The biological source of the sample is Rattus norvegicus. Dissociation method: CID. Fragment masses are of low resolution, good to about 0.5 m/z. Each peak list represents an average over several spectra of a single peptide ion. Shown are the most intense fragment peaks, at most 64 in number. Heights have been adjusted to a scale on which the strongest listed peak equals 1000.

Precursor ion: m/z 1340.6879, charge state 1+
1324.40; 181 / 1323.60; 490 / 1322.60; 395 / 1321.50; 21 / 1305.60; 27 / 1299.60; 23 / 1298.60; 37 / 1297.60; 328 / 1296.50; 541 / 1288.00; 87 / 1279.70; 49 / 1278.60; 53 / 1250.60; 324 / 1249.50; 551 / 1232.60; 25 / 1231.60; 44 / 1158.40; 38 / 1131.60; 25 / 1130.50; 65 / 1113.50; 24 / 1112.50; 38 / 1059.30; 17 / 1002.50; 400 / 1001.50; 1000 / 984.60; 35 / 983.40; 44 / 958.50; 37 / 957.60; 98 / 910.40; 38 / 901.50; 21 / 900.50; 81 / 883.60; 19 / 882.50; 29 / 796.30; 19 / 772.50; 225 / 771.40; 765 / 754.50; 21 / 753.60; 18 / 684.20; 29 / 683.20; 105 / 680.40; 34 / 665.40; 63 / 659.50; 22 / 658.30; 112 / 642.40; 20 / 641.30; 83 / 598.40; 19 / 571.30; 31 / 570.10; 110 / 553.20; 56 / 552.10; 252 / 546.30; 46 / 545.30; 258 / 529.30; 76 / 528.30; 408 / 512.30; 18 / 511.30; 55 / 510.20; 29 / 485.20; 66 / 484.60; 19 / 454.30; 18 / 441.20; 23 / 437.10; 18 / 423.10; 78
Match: Q[Gln->pyro-Glu]VETELLPC[Carbamidomethyl]LR
ID confidence: 0.99
Calculated mass: 1339.6806 Da
Matched intensity: 61%
Bonds covered: 6 of 10
Protein: Aflatoxin B1 aldehyde reductase member 2 (Akr7a2, Q8CG45)
Residues: 214-224
Protein's organism: Rattus norvegicus
Residues the ladder does not order: Q1-V2, P8-R11
Fragment annotation:
528.30 → y(4)-NH3
529.30 → y(4)-NH3 iso1
545.30 → y(4)
546.30 → y(4) iso1
552.10 → b(5)-H2O
553.20 → b(5)-H2O iso1
570.10 → b(5)
641.30 → y(5)-NH3
642.40 → y(5)-NH3 iso1
658.30 → y(5)
683.20 → b(6)
684.20 → b(6) iso1
771.40 → y(6)
772.50 → y(6) iso1
900.50 → y(7)
901.50 → y(7) iso1
1001.50 → y(8)
1002.50 → y(8) iso1
1130.50 → y(9)
1131.60 → y(9) iso1
1322.60 → prec-H2O
1323.60 → prec-NH3